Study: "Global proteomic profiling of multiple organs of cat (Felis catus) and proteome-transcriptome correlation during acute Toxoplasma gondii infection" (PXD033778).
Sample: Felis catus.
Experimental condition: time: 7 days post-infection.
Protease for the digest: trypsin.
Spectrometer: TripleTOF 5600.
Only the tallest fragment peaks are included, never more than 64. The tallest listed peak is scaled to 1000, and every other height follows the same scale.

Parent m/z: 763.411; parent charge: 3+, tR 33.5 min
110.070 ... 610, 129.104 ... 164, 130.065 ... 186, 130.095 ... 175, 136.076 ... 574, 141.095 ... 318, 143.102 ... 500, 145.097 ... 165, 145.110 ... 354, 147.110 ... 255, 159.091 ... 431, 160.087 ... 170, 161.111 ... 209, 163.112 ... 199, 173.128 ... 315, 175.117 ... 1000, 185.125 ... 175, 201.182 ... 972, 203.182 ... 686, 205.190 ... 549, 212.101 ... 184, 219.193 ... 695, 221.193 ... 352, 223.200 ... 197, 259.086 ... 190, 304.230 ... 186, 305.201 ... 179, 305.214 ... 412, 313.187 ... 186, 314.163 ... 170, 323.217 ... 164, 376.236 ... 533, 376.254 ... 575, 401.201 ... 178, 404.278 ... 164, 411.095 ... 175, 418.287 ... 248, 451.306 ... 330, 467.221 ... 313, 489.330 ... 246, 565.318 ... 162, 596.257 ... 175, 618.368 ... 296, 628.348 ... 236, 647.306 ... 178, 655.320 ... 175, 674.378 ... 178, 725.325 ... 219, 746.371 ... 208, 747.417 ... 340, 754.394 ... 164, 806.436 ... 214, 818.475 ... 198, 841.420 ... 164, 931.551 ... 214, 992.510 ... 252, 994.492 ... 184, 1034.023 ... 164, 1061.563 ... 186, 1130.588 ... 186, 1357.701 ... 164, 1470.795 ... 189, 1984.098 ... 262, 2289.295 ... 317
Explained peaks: 175.117 (y1+); 376.254 (b1+); 136.076 (Y immonium); 305.214 (cleaved tag); 747.417 (b4+); 467.221 (y3+); 618.368 (b3+); 489.330 (b2+); 931.551 (b6+); 1470.795 (y9+); 596.257 (y4+); 1357.701 (y8+)
Best match: [+304.2054]-ALEEALEAK[+304.2054]EEYER
Match confidence: 0.99
PTMs: an iTRAQ 8-plex tag on the N-terminus and an iTRAQ 8-plex tag on K9
Calculated monoisotopic mass: 2287.2157 Da
Protein: Myosin heavy chain 10 (MYH10, A0ABI7Z1Y0)
Location: 1512-1525
Organism: Felis catus
Residues whose order the peaks leave open: E7-E10, Y12-E13